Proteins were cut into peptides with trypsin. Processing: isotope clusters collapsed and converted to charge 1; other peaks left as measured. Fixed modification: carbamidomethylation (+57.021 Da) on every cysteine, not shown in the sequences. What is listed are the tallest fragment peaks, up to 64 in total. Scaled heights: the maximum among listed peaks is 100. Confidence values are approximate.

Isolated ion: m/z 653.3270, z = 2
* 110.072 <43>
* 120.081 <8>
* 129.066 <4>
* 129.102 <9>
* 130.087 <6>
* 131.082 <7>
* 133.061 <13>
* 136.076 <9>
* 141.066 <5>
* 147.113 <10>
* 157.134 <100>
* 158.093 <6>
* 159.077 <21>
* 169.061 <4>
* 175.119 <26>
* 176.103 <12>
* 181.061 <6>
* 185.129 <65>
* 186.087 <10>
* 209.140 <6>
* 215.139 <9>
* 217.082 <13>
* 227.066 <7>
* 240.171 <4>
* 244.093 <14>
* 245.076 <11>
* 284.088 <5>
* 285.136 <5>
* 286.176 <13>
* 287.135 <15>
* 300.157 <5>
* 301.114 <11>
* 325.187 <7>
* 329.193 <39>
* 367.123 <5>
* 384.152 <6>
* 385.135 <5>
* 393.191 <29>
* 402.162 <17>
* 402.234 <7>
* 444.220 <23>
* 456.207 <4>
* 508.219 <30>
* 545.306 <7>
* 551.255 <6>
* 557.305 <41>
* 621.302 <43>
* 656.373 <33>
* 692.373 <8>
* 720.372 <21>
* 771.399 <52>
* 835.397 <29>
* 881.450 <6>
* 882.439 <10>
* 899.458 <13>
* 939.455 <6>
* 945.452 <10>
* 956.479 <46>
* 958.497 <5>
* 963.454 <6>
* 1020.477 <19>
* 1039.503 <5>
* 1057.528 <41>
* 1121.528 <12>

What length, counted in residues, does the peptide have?
Length: 12 residues.

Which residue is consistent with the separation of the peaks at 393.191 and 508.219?
Measured gap 115.028 versus residue mass 115.027: a match to aspartate (D).

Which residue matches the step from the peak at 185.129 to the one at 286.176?
The spacing of 101.047 matches threonine (T), whose residue mass is 101.048.

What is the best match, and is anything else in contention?
#1 ALTGQDVLDAM(+15.99)R - almost certain

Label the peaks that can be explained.
175.119 -> y1 | 393.191 -> y3 | 508.219 -> y4 | 621.302 -> y5 | 720.372 -> y6 | 835.397 -> y7 | 963.454 -> y8 | 1020.477 -> y9 | 1121.528 -> y10 | 185.129 -> b2 | 286.176 -> b3 | 158.093 -> y1-17 | 329.193 -> y3-64 | 444.220 -> y4-64 | 557.305 -> y5-64 | 656.373 -> y6-64 | 771.399 -> y7-64 | 899.458 -> y8-64 | 945.452 -> y8-18 | 956.479 -> y9-64 | 1057.528 -> y10-64 | 325.187 -> b4-18 | 157.134 -> a2 | 287.135 -> int. TGQ | 300.157 -> int. LDA | 301.114 -> int. GQD | 402.162 -> int. TGQD

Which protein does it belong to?
DNA polymerase epsilon subunit 3 (LOC118276818, A0A2H1VXU8, Spodoptera frugiperda), residues 63 to 74.

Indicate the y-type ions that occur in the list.
y1, y3, y4, y5, y6, y7, y8, y9 and y10.